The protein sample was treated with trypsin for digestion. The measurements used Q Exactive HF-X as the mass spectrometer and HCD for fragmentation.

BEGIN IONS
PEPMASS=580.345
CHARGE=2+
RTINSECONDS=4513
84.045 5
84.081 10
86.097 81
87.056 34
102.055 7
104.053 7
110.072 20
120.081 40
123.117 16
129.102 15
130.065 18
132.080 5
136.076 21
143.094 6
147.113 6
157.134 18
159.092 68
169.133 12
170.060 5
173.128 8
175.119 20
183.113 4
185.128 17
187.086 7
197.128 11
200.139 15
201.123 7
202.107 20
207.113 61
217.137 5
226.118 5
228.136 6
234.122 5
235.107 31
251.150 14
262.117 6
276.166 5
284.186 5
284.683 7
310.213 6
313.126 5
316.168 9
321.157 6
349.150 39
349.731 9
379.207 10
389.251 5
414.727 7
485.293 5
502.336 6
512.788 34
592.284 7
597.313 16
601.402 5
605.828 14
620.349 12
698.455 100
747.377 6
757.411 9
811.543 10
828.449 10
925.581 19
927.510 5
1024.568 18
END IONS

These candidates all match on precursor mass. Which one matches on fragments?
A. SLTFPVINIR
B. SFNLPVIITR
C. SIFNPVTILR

Candidate B. How many b and y ions does each candidate match? 2 for A, 11 for B and 6 for C.

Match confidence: confident
Fragment matches: y1 = 175.119, y2 = 276.166, y3 = 389.251, y4 = 502.336, y5 = 601.402, y6 = 698.455, y6^2+ = 349.731, y7 = 811.543, y8 = 925.581, b2 = 235.107, b3 = 349.150, a2 = 207.113, a3 = 321.157, internal-PV-CO = 169.133, internal-PV = 197.128, internal-NL-CO = 200.139, internal-NL = 228.136, internal-FN-CO = 234.122, internal-FN = 262.117, internal-LPV = 310.213, L/I immonium = 86.097, N immonium = 87.056, F immonium = 120.081
Likely co-fragmented peptide: GSWTVWPVAHAINFR/3 at m/z 580.97, with y5 = 620.349, y6 = 757.411, y7 = 828.449, y8 = 927.510, y9 = 1024.568